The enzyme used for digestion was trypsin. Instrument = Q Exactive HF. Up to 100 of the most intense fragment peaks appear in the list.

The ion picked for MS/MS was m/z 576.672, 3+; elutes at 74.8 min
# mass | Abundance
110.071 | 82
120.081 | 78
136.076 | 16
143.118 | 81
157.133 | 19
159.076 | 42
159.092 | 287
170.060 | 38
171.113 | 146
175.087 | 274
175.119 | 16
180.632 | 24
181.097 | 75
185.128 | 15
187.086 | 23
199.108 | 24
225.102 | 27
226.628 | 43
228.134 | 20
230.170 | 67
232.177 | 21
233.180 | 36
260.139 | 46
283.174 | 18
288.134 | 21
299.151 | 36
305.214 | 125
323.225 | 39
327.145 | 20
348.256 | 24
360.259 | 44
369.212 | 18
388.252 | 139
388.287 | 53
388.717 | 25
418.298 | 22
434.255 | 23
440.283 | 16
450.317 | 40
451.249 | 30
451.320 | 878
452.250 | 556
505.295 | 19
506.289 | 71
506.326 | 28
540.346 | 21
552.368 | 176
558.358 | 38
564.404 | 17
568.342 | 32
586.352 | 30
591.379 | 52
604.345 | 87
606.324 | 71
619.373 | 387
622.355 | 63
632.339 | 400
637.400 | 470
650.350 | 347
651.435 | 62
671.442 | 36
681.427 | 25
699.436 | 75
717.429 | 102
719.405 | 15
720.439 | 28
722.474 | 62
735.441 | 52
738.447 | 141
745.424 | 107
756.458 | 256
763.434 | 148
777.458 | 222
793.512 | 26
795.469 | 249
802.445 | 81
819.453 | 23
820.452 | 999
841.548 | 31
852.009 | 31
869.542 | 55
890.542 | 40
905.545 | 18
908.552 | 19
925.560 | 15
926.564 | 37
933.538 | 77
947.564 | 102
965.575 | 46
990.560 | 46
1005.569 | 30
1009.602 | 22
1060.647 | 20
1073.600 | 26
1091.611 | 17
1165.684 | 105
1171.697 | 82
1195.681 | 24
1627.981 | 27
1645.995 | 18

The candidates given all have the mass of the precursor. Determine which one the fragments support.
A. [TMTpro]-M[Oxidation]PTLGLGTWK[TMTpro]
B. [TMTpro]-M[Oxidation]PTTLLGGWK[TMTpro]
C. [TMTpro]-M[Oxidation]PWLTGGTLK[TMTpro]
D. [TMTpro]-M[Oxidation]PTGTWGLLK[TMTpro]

Best fit: A
The number of matched b and y ions is 13 for A, 5 for B, 4 for C and 4 for D.

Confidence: confident, 99%
Fragment ions:
| m/z | ion |
|---|---|
| 820.452 | b5 |
| 451.320 | y1 |
| 452.250 | b1 |
| 637.400 | y2 |
| 632.339 | b3-H2O |
| 650.350 | b3 |
| 159.092 | imm(W) |
| 756.458 | b5-CH4SO |
| 795.469 | y4 |
| 777.458 | y4-H2O |
| 763.434 | b4 |
| 171.113 | int(LG) |
| 738.447 | y3 |
| 305.214 | cleaved tag |
| 745.424 | b4-H2O |
| 947.564 | y6-H2O |
| 143.118 | int(LG-CO) |
| 802.445 | b5-H2O |
| 933.538 | b6 |
| 181.097 | int(PT-H2O) |
| 699.436 | b4-CH4SO |
| 622.355 | a3 |
| 869.542 | b6-CH4SO |
| 735.441 | a4 |
| 965.575 | y6 |
| 260.139 | int(TW-CO) |
| 990.560 | b7 |
| 159.076 | int(GT) |
| 890.542 | y5-H2O |
| 926.564 | b7-CH4SO |
| 586.352 | b3-CH4SO |
| 720.439 | y3-H2O |
| 1073.600 | b8-H2O |
| 199.108 | int(PT) |
| 288.134 | int(TW) |
| 1060.647 | y7-H2O |
| 228.134 | int(GLG) |
| 908.552 | y5 |
| 905.545 | a6 |
| 369.212 | int(PTLG) |
| 1091.611 | b8 |